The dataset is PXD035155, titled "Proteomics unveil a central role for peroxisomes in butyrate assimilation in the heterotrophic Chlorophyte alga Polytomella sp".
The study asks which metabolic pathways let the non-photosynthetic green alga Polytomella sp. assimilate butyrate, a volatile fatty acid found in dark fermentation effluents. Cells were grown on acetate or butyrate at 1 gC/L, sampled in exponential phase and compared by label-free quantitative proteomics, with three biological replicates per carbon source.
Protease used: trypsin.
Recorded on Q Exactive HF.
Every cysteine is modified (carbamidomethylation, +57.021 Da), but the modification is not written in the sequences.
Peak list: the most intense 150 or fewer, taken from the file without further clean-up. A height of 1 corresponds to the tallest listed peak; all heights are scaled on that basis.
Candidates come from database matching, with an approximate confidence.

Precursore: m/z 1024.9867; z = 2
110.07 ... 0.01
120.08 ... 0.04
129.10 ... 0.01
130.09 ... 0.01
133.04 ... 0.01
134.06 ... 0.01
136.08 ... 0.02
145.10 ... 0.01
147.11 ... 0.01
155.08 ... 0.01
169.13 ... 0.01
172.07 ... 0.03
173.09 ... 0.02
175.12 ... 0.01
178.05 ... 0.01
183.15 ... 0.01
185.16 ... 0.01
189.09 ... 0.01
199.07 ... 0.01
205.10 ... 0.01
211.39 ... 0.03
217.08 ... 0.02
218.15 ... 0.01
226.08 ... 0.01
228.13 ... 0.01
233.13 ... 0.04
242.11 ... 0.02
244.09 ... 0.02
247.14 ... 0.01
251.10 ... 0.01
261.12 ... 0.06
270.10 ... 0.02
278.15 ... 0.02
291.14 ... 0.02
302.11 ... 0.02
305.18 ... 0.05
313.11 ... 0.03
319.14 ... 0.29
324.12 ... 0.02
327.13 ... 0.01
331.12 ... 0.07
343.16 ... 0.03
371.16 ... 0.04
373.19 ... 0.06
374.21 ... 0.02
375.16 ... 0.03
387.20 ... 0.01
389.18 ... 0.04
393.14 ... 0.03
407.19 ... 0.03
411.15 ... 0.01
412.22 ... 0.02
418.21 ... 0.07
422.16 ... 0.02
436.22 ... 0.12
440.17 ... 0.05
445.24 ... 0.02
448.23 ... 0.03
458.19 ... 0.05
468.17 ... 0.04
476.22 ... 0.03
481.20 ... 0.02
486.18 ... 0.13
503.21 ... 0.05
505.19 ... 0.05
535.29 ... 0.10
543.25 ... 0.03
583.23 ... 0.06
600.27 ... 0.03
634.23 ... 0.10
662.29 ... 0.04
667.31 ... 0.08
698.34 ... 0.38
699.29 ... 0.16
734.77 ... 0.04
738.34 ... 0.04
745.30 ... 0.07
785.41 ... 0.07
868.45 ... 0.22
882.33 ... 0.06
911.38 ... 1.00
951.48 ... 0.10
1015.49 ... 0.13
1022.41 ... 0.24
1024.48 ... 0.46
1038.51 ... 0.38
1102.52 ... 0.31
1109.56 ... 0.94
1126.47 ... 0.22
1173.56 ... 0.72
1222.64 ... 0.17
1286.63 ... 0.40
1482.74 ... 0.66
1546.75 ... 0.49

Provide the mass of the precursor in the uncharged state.
The calculation (m/z − 1.00728) × 2 returns 2047.959 Da.

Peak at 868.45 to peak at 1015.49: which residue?
That is a gap of 147.04, so it matches methionine (M) with oxidation (residue mass 147.04).

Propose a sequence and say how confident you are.
TASENPYIASM(ox)GIYVMSAK
ID confidence: high

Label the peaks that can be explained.
129.10 [y_1-H2O], 130.09 [y_1-NH3], 136.08 [immonium Y], 145.10 [a_2], 147.11 [y_1], 155.08 [b_2-H2O], 173.09 [b_2], 218.15 [y_2], 242.11 [b_3-H2O], 305.18 [y_3], 313.11 [int(SEN-H2O)], 331.12 [int(SEN)], 371.16 [b_4-H2O], 374.21 [int(PYI)], 375.16 [int(NPY)], 418.21 [y_4-H2O], 436.22 [y_4], 445.24 [int(PYIA)], 486.18 [b_5-NH3], 503.21 [b_5], 535.29 [y_5], 543.25 [y_10-NH3^2+], 583.23 [b_6-NH3], 745.30 [b_7-H2O], 868.45 [y_8], 1015.49 [y_9], 1102.52 [y_10], 1109.56 [y_11-CH4SO], 1173.56 [y_11], 1222.64 [y_12-CH4SO], 1286.63 [y_12], 1546.75 [y_14]

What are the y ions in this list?
y1, y2, y3, y4, y5, y8, y9, y10, y11, y12 and y14.